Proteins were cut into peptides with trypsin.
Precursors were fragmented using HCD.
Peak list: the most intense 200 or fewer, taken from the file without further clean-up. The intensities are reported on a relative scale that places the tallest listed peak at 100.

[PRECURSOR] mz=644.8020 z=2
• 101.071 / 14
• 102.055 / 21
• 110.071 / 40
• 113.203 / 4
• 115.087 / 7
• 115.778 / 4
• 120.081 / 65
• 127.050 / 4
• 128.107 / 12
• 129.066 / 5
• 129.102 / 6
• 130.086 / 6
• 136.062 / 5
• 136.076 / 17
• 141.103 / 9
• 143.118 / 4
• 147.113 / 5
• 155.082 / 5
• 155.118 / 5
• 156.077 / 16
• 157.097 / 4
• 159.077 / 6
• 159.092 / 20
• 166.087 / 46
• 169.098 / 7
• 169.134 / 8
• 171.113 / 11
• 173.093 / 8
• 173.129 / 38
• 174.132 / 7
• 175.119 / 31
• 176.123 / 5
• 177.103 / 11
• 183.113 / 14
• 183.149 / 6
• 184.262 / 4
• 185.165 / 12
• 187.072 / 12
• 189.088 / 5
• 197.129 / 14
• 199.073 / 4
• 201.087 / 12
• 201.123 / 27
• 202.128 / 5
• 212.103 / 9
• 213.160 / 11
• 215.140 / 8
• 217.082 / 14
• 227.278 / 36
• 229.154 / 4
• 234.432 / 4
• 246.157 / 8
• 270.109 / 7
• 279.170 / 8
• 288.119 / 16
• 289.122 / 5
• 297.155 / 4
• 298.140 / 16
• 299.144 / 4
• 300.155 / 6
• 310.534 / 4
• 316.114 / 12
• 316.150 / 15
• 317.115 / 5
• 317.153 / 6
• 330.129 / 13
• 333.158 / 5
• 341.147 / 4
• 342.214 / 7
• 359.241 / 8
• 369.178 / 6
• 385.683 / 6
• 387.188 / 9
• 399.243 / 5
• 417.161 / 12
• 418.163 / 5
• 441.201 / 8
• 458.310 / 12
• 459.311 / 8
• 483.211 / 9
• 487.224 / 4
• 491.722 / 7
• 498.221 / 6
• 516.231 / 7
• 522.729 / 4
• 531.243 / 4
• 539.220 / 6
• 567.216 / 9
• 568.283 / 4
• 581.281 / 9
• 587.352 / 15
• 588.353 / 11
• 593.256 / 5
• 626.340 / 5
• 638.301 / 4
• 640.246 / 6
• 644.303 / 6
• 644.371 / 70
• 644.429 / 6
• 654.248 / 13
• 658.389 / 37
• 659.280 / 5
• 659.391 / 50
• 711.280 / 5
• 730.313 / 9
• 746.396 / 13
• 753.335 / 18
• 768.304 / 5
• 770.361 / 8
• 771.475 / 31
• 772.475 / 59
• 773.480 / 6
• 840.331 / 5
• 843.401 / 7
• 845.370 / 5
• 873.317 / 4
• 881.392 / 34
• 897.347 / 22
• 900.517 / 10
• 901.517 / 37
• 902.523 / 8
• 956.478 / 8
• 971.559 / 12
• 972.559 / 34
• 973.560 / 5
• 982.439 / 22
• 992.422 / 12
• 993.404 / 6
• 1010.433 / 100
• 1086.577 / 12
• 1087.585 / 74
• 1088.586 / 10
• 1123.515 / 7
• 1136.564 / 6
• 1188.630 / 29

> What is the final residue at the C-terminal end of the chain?
Phenylalanine, written F.

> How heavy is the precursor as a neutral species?
Taking the proton mass 1.00728 off the m/z and then multiplying by 2 gives 1287.589 Da.

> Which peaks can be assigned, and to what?
166.087  y1 +F
279.170  y2 +I
845.370  y7
171.113  b2 +LG
581.281  b5 +WSH
638.301  b6 +G
753.335  b7 +D
881.392  b8 +Q
441.201  b8^2
1010.433  b9 +E
1123.515  b10 +I
992.422  b9-H2O
993.404  b9-NH3
143.118  a2
982.439  a9
101.071  Q immonium
102.055  E immonium
110.071  H immonium
120.081  F immonium
159.092  W immonium

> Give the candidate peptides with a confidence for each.
LGWSHGDQEIF
Conf.: very high
Lower-ranked matches: none in contention